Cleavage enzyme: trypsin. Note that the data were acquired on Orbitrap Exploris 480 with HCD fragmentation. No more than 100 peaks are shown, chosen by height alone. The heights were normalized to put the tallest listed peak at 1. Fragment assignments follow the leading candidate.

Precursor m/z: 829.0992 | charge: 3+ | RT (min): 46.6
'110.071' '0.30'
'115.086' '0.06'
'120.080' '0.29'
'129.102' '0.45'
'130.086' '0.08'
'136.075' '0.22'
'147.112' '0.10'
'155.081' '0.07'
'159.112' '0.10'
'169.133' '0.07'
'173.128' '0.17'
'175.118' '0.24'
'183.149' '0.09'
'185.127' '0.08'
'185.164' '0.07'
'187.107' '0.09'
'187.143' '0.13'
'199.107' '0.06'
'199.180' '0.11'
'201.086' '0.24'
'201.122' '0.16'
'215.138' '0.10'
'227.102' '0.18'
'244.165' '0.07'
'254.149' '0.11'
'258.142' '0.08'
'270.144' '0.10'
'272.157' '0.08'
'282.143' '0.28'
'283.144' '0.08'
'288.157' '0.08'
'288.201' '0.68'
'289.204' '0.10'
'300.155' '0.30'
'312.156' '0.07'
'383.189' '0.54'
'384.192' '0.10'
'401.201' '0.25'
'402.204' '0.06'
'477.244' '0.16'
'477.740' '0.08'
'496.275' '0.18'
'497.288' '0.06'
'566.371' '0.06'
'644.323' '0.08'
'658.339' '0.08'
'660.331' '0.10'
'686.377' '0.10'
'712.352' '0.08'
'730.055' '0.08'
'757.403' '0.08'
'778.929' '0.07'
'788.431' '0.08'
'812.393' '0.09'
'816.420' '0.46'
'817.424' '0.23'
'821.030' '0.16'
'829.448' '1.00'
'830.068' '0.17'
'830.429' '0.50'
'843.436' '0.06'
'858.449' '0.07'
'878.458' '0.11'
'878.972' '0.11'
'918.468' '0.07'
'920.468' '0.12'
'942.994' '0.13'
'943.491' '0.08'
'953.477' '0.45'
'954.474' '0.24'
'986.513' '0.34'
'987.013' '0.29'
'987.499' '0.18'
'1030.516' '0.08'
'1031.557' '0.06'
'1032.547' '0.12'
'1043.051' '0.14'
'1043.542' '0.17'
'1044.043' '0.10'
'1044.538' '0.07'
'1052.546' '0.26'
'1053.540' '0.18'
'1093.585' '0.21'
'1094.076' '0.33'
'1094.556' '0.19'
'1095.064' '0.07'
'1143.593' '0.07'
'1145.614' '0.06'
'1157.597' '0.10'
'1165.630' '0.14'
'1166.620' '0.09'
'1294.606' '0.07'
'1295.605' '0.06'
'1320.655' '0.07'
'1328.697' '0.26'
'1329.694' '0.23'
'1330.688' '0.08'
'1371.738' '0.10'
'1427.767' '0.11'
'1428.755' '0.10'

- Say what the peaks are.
  175.118 = y1 +R; 288.201 = y2 +L; 660.331 = y5 +QED; 816.420 = y7 +GV; 953.477 = y8 +H; 477.244 = y8(2+); 1052.546 = y9 +V; 1165.630 = y10 +I; 1328.697 = y11 +Y; 1427.767 = y12 +V; 878.458 = y15(2+) +AEK; 942.994 = y16(2+) +E; 986.513 = y17(2+) +S; 1043.051 = y18(2+) +L; 1093.585 = y19(2+) +T; 201.086 = b2 +(ac)-AS; 300.155 = b3 +V; 401.201 = b4 +T; 1157.597 = b11; 1320.655 = b12 +Y; 282.143 = b3-H2O; 383.189 = b4-H2O; 496.275 = b5-H2O; 712.352 = b7-H2O; 272.157 = a3; 159.112 = internal SV-CO; 173.128 = internal VT-CO; 187.107 = internal SV; 187.143 = internal TL-CO; 201.122 = internal VT; 215.138 = internal TL; 270.144 = internal SVT-H2O; 288.157 = internal SVT; 110.071 = imm H; 136.075 = imm Y; 283.144 = b3-H2O 13C; 289.204 = y2 13C; 384.192 = b4-H2O 13C; 402.204 = b4 13C; 817.424 = y7 13C; 943.491 = y16(2+) 13C; 954.474 = y8 13C; 987.013 = y17(2+) 13C; 1329.694 = y11 13C; 1330.688 = y11 13C2

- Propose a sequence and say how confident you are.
    (ac)-ASVTLSEAEKVYIVHGVQEDLR (confident)

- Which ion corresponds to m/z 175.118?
  Peak at m/z 175.118, assigned y1: the last residue (R), charge 1+.

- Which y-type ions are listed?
  y1, y2, y5, y7, y8, y9, y10, y11, y12, y15, y16, y17, y18 and y19.